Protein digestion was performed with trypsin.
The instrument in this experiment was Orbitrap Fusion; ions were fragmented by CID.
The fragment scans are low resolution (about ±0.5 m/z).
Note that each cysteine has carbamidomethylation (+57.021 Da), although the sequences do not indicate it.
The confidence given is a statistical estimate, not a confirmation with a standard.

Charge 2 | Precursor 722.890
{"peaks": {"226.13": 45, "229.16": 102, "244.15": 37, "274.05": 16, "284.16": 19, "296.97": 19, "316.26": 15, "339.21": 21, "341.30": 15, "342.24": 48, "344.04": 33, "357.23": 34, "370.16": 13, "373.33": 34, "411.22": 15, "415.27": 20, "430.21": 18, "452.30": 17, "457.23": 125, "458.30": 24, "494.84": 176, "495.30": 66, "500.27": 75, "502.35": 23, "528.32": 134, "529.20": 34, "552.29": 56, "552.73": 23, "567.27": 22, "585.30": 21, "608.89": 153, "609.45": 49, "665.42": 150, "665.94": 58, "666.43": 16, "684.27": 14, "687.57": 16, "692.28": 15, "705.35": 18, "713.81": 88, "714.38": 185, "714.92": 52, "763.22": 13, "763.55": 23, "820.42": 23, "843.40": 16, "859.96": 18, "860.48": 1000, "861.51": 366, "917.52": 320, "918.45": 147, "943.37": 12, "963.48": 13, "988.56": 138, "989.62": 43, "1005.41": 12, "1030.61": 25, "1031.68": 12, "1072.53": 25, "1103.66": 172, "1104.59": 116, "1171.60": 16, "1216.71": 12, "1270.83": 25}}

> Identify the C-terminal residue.
Arginine, written R.

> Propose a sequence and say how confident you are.
#1 DLLDKPNFEVVR (firm)

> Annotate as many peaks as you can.
b2 (229.16) | b3 (342.24) | y3 (373.33) | b4 (457.23) | b4 isotope (458.30) | y8^2+ (494.84) | y4 (502.35) | y9^2+ (552.29) | b5-18 (567.27) | b5 (585.30) | y10^2+ (608.89) | y11^2+ or b6-17 (665.42) | p-18^2+ (713.81) | y6 (763.55) | y7 (860.48) | y7 isotope (861.51) | y8 (988.56) | y8 isotope (989.62) | b9 (1072.53) | y9 (1103.66) | y9 isotope (1104.59) | b10 (1171.60) | b11 (1270.83)